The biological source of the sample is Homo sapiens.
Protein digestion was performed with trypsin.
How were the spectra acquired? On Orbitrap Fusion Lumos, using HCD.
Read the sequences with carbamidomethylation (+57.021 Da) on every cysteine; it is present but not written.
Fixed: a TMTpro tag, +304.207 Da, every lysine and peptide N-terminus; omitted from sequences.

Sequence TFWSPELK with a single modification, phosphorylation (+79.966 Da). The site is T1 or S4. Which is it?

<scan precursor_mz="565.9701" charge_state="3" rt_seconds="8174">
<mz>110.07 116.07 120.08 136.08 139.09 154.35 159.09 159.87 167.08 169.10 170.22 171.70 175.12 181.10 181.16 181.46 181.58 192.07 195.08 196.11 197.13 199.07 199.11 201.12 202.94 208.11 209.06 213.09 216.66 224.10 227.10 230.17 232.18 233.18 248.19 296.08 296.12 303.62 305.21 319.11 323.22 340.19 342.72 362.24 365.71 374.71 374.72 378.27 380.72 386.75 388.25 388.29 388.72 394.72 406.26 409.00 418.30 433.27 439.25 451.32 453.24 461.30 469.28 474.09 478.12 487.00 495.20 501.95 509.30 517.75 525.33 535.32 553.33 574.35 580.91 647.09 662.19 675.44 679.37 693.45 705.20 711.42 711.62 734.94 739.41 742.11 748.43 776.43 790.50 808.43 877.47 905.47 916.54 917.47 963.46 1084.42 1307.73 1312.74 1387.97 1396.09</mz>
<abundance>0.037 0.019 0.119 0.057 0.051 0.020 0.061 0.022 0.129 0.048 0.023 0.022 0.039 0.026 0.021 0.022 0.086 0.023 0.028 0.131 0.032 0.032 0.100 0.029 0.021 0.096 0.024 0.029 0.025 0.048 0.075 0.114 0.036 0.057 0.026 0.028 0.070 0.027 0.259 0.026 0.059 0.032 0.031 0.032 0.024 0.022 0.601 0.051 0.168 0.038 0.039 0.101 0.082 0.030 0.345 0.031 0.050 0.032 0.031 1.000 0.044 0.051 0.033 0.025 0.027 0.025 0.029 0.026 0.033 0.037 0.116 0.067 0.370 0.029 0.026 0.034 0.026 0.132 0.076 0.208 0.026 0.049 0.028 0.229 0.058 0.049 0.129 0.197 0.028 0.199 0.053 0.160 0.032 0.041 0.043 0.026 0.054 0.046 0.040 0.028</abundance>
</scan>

There is a fit between b1 at 406.26, b2 at 553.33 and b3 at 739.41 and S4, and none between b1 at 406.26, b2 at 553.33 and b3 at 739.41 and T1. Position of the modification: S4. Written out: TFWS[+79.9663]PELK.

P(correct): 99%
Identified fragments: 120.08 F immonium, 159.09 W immonium, 305.21 intact tag, 340.19 int(PEL), 378.27 a1, 386.75 y4-H2O++, 406.26 b1, 451.32 y1, 525.33 a2, 535.32 b2-H2O, 553.33 b2, 675.44 y3-H2O, 693.45 y3, 711.42 a3, 739.41 b3, 790.50 y4, 808.43 b4-H3PO4